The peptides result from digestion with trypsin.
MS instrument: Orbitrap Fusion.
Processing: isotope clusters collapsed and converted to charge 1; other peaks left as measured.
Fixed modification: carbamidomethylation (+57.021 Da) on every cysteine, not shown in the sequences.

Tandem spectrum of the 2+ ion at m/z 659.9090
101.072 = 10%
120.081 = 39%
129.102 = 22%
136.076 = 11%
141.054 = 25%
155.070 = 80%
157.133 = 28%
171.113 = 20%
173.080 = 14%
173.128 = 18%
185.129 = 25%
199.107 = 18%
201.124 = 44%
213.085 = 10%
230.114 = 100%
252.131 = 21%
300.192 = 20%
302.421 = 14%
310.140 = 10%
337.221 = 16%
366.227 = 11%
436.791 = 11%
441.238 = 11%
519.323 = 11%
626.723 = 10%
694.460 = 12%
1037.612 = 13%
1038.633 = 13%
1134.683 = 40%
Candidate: LAPTELIHALLK, high, 90%
Elemental formula: C62H107N15O16 | Calculated mass: 1317.8020 Da | Mass error: +1.1 ppm | Intensity explained: 20% | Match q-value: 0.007
Fragment annotation:
694.460  y6
519.323  y9(2+)
1134.683  y10
185.129  b2
129.102  y1-18
157.133  a2